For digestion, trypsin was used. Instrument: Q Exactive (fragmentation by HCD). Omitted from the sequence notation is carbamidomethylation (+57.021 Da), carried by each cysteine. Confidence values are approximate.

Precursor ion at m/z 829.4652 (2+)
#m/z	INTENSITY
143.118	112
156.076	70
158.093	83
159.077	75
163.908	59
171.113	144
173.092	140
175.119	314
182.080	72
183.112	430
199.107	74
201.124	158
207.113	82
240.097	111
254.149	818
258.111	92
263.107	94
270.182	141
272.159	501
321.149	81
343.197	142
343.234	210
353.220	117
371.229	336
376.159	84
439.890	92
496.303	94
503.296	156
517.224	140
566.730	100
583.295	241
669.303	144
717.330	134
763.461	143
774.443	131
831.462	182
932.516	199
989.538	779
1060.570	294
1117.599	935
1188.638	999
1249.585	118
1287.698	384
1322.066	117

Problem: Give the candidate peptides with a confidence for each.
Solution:
#1 VTAVVAGAGTGGTISGIAR - very strong, 99%

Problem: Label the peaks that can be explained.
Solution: 143.12 is internal AV-CO, 158.09 is y1-NH3, 159.08 is internal GT, 171.11 is internal AV, 173.09 is internal TA, 175.12 is y1, 183.11 is b2-H2O, 201.12 is b2, 254.15 is b3-H2O, 270.18 is internal AVV, 272.16 is b3, 343.23 is a4, 353.22 is b4-H2O, 371.23 is b4, 503.30 is y5, 774.44 is y8, 831.46 is y9, 932.52 is y10, 989.54 is y11, 1060.57 is y12, 1117.60 is y13, 1188.64 is y14, 1287.70 is y15

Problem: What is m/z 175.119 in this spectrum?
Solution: The ion observed at m/z 175.119 is y1. It represents the last residue (R), charge 1+.

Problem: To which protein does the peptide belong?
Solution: Cystathionine beta-synthase (MMYC01_203198, A0A175VUM0), residues 199 to 217.

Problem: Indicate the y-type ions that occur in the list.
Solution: y1, y5, y8, y9, y10, y11, y12, y13, y14 and y15.

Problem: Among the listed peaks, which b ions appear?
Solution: b2, b3 and b4.